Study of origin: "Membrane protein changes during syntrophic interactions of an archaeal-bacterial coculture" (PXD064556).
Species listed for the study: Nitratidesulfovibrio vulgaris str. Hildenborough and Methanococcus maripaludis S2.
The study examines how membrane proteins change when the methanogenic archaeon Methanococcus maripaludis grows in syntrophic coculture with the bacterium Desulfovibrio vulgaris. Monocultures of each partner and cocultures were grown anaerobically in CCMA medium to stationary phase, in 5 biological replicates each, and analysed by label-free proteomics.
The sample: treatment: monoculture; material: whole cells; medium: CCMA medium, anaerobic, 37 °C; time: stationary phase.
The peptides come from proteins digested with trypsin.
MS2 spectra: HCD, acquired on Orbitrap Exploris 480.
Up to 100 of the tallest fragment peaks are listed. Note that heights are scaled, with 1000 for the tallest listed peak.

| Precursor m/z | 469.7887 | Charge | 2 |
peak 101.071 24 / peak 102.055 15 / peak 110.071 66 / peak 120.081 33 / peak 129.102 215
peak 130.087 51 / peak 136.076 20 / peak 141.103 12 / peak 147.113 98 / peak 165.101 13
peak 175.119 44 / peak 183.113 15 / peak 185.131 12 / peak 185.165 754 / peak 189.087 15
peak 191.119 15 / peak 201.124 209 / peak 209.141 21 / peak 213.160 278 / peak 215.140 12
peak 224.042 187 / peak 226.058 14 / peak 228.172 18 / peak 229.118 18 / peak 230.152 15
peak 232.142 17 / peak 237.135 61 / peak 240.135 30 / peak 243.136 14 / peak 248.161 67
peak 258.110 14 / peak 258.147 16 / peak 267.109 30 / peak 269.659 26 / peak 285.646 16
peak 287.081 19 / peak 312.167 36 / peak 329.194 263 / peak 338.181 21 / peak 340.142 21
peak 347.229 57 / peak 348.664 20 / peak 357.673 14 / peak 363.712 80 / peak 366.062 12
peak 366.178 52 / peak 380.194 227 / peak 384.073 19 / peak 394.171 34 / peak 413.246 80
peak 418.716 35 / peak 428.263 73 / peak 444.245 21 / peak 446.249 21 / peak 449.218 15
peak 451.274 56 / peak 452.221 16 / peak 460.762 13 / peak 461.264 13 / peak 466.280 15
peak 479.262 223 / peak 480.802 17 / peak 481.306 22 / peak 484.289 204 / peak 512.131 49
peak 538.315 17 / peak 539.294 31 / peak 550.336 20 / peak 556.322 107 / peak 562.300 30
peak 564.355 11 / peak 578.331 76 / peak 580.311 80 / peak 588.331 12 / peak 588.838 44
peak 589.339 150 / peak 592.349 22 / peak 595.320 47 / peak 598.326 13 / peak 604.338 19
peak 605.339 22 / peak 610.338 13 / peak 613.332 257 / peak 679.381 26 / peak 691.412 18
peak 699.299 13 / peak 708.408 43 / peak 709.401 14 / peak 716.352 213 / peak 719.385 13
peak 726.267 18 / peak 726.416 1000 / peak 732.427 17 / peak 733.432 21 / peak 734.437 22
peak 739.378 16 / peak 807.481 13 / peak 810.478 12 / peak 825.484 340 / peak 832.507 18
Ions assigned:
ion	m/z
Imm-E	102.055
Imm-H	110.071
y1-H2O	129.102
y1-NH3	130.087
y1	147.113
int(VT-H2O)	183.113
a2	185.165
int(VT)	201.124
int(HV-CO)	209.141
b2	213.160
int(IE-CO)	215.140
y2-H2O	230.152
int(HV)	237.135
int(IE)	243.136
y2	248.161
int(EH)	267.109
int(HVT)	338.181
y3	347.229
y6^2	363.712
int(EHV)	366.178
int(IEH)	380.194
y7^2	413.246
y4-H2O	466.280
int(VIEH)	479.262
y4	484.289
a5	564.355
b5	592.349
y5-H2O	595.320
y5	613.332
b6	691.412
y6-H2O	708.408
y6	726.416
y7-H2O	807.481
y7	825.484
Best candidate: IVIEHVTK
Estimated probability: 99%
Calculated mass: 937.5597 Da
Explained intensity: 66%
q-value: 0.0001
Residues the ladder does not order: none